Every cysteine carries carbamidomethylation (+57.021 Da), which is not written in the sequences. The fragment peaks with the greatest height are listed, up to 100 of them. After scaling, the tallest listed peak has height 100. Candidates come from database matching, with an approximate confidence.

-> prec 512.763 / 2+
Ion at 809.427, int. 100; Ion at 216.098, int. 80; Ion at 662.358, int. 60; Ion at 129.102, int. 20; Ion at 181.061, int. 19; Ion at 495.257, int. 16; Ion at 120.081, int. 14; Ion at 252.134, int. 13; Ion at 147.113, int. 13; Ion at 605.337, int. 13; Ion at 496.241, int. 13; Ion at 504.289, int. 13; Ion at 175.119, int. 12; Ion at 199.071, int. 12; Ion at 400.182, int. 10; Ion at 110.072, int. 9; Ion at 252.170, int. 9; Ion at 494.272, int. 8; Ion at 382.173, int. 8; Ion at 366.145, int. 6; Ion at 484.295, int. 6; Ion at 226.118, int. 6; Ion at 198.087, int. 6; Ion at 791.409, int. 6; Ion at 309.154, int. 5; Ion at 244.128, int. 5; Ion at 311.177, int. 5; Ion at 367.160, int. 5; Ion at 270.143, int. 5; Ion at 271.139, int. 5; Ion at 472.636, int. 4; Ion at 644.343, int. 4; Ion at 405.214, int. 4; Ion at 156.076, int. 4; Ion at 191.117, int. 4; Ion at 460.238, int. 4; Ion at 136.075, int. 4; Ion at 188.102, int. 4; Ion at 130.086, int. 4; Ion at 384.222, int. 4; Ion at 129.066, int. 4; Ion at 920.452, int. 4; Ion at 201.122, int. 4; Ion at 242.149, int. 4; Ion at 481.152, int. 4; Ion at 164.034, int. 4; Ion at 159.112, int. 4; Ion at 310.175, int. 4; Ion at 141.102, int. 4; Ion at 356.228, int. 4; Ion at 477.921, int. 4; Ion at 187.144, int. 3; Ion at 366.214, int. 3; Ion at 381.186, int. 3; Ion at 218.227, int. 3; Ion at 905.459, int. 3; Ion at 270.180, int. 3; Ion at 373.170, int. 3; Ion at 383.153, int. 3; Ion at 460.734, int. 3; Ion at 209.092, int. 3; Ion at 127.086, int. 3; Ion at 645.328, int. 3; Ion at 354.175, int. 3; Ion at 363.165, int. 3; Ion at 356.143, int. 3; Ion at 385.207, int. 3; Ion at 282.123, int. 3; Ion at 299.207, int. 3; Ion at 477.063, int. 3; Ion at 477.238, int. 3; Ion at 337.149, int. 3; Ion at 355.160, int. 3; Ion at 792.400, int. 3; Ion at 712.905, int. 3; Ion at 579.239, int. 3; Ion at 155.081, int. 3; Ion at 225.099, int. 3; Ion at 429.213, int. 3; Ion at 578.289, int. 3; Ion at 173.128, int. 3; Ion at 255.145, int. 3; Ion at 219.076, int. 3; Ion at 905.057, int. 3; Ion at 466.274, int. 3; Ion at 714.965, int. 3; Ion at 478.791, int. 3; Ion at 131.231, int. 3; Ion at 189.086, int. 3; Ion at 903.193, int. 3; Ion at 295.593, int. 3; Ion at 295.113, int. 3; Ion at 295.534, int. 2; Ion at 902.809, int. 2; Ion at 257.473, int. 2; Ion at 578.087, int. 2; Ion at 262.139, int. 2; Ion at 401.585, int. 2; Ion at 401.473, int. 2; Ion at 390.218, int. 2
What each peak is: 175.119 [y1 +R] | 504.289 [y3 +SK(gg)] | 605.337 [y4 +T] | 662.358 [y5 +G] | 809.427 [y6 +F] | 405.214 [y6 2+] | 216.098 [b2 +SQ] | 363.165 [b3 +F] | 644.343 [y5-H2O] | 645.328 [y5-NH3] | 791.409 [y6-H2O] | 792.400 [y6-NH3] | 920.452 [y7-NH3] | 460.238 [y7-H2O 2+] | 460.734 [y7-NH3 2+] | 198.087 [b2-H2O] | 199.071 [b2-NH3] | 188.102 [a2] | 189.086 [internal TS] | 120.081 [imm(F)]
Best match: SQFGTSK(gg)R
Conf.: 0.99
Other contenders: none found
Modified residues: a diglycine remnant of ubiquitin on K7; Elemental formula: C42H69N15O15; Share of listed intensity explained: 48%; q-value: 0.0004; Measured neutral mass: 1023.511 Da; Order not fixed by the main ion series: S1-Q2, S6-K7

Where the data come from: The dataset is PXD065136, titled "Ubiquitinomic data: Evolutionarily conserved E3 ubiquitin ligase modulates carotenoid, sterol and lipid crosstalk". Species of origin: Phaffia rhodozyma. Recorded for this sample: strain: CBS 6938; genotype: wild type; material: cells; time: 12 h culture; extract: K-ε-GG ubiquitin remnant peptide enrichment. Digestion protease: trypsin. Which instrument and fragmentation? Q Exactive HF-X and HCD.